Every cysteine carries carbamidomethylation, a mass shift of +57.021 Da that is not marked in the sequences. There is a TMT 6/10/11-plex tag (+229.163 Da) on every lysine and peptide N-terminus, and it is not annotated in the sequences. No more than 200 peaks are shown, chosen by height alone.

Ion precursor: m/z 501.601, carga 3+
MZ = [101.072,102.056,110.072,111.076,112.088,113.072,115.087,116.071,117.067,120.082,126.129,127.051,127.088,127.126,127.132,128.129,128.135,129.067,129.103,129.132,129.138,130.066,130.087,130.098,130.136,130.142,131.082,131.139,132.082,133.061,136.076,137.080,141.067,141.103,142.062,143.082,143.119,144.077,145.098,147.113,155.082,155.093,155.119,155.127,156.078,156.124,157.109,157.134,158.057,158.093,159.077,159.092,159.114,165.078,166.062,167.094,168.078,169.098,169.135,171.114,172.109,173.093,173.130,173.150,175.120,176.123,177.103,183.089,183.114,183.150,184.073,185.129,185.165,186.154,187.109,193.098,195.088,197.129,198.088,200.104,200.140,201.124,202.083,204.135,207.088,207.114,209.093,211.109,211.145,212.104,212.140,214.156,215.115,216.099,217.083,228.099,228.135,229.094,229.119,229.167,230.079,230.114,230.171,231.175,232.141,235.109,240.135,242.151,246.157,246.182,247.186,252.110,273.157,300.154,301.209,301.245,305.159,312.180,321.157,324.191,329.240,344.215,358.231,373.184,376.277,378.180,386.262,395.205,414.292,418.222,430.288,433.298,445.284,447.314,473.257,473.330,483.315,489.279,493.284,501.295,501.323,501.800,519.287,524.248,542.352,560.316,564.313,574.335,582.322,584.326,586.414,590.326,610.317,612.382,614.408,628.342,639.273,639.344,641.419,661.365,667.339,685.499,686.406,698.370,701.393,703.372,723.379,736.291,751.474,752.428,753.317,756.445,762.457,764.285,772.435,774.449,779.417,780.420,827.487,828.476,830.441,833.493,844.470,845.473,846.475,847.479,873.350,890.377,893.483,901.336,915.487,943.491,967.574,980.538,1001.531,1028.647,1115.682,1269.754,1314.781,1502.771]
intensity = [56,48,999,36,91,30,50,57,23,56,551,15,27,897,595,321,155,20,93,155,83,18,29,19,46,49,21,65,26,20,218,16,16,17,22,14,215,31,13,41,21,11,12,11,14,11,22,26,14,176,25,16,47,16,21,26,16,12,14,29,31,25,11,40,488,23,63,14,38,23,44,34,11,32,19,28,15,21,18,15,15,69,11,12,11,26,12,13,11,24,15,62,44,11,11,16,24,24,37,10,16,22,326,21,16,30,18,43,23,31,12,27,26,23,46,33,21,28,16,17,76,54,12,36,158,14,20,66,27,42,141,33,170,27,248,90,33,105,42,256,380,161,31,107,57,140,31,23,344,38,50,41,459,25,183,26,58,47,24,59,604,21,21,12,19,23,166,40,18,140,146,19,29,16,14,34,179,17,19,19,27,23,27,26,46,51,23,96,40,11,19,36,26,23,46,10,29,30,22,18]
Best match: NEHGIYAVGTGR (prob. 99%)
Theoretical neutral mass: 1501.7840 Da | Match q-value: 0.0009 | Protein match: Aminotransferase (tyrB1, Q0KCH9) | Neutral mass: 1501.781 Da
Ions assigned: 110.072 -> H immonium, 127.126 -> tag reporter, 667.339 -> b4, 127.132 -> tag reporter, 126.129 -> tag reporter, 175.120 -> y1, 610.317 -> b3, 582.322 -> a3, 230.171 -> tag ion, 128.129 -> tag reporter, 473.257 -> b2, 136.076 -> Y immonium, 143.119 -> int(GI-CO), 158.093 -> y1-NH3, 723.379 -> y7, 128.135 -> tag reporter, 129.132 -> tag reporter, 560.316 -> y6, 489.279 -> y5, 112.088 -> R-NH3 immonium, 129.138 -> tag reporter, 131.139 -> tag reporter, 344.215 -> b1, 130.142 -> tag reporter, 102.056 -> E immonium, 639.344 -> a4, 130.136 -> tag reporter, 215.115 -> y2-NH3, 893.483 -> y9, 943.491 -> b6, 373.184 -> y4-NH3, 111.076 -> H immonium isotope, 235.109 -> int(YA), 171.114 -> int(GI), 167.094 -> int(HG-CO), 207.114 -> int(YA-CO), 159.077 -> int(GT), 228.135 -> int(AVG), 176.123 -> y1 isotope, 157.109 -> y1-H2O, 231.175 -> tag ion isotope, 131.082 -> int(GT-CO), 915.487 -> a6, 198.088 -> int(GTG-H2O), 137.080 -> Y immonium isotope, 232.141 -> y2, 141.067 -> int(GT-H2O), 195.088 -> int(HG), 216.099 -> int(GTG)

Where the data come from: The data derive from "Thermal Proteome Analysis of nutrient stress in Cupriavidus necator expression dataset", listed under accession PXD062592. This sample is of Cupriavidus necator H16 origin. Recorded for this sample: strain: H16; material: cells. The peptides result from digestion with trypsin. Instrument | Q Exactive. These are deconvoluted peaks, so an ion of higher charge, the precursor included, can appear at its 1+ m/z.